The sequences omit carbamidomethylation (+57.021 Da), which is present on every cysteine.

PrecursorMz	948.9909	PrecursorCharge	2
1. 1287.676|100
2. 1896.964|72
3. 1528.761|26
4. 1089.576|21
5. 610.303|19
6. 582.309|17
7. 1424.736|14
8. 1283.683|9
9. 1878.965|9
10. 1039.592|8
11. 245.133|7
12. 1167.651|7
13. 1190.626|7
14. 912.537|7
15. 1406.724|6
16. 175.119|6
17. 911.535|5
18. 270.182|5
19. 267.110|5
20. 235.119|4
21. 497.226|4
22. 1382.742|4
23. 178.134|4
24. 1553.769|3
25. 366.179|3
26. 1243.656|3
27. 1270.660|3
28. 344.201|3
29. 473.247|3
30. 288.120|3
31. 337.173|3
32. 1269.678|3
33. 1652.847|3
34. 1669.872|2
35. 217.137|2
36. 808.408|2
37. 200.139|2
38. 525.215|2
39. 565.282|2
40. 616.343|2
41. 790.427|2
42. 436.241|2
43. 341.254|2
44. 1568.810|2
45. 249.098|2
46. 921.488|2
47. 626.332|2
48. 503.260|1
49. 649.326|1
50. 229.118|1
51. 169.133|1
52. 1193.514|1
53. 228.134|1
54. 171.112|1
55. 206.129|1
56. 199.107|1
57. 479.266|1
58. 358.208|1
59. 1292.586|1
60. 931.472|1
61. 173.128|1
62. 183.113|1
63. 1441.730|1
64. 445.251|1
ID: LMVEHPTPAMASITGSVR 0.99
Elemental formula: C81H137N23O25S2
Monoisotopic mass: 1895.9597 Da
Matched intensity: 70%
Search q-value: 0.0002
Taxon: Streptomyces rimosus
Observed mass: 1895.967 Da
Order not fixed by the main ion series: L1-M2, P8-A9, M10-V17
Peak assignments:
* 175.119 = y1
* 921.488 = y9
* 1089.576 = y11
* 1190.626 = y12
* 1287.676 = y13
* 1424.736 = y14
* 1553.769 = y15
* 1652.847 = y16
* 245.133 = b2
* 344.201 = b3
* 473.247 = b4
* 610.303 = b5
* 808.408 = b7
* 1270.660 = y13-NH3
* 1406.724 = y14-H2O
* 217.137 = a2
* 445.251 = a4
* 582.309 = a5
* 1896.964 = prec
* 171.112 = internal-PT-CO
* 199.107 = internal-PT
* 229.118 = internal-VE
* 235.119 = internal-HP
* 249.098 = internal-EH-H2O
* 267.110 = internal-EH
* 366.179 = internal-VEH

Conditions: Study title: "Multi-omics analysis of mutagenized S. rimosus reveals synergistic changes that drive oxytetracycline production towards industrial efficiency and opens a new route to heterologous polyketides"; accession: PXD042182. Biological source: Streptomyces rimosus subsp. rimosus. Sample details: material: cells. The proteins had been digested by trypsin. Measurements were performed with Q Exactive HF as the instrument. Peaks come from MaxQuant's processed lists, in which most multiply charged fragments are given as 1+.